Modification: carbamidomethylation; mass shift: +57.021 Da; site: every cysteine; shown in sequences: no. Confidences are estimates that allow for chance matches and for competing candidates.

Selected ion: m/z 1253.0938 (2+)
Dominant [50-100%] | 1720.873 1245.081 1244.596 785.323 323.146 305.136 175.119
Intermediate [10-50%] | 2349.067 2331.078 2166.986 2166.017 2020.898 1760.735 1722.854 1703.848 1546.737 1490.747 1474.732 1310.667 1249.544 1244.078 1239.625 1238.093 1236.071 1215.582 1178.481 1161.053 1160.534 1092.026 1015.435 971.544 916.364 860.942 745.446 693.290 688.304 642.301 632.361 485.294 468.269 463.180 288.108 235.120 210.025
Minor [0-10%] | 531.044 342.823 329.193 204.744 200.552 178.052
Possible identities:
  GQHPSYDMVYAGPMPEIFPGRR (confidence 0.99)
Mods: none
Chemical formula: C112H165N31O31S2
Theoretical neutral mass: 2504.1729 Da
Precursor error: +0.1 ppm
Explained intensity: 77%
From protein: Uncharacterized protein (LtaPh_2409100, A0A640KI98)
Observed mass: 2504.173 Da
Fragment annotation: y1 (175.119); HP internal (235.120); b3-H2O (305.136); b3 (323.146); PSYD internal (463.180); y4-NH3 (468.269); y4 (485.294); y5 (632.361); PSYDMV internal (693.290); y6 (745.446); b7 (785.323); y15^2+ (860.942); b8 (916.364); y8 (971.544); b9 (1015.435); y19^2+ (1092.026); b10 (1178.481); y21-H2O^2+ (1215.582); y11-NH3 (1239.625); parent-H2O^2+ (1244.078); parent-NH3^2+ (1244.596); b11 (1249.544); y12-NH3 (1310.667); y13 (1490.747); y15-NH3 (1703.848); y15 (1720.873); b16 (1760.735); b18 (2020.898); y19-NH3 (2166.017); b21 (2331.078)

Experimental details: The study covers Leishmania tarentolae and Trypanosoma cruzi cruzi. Peptides were produced with trypsin as the protease. Acquisition: HCD on Q Exactive.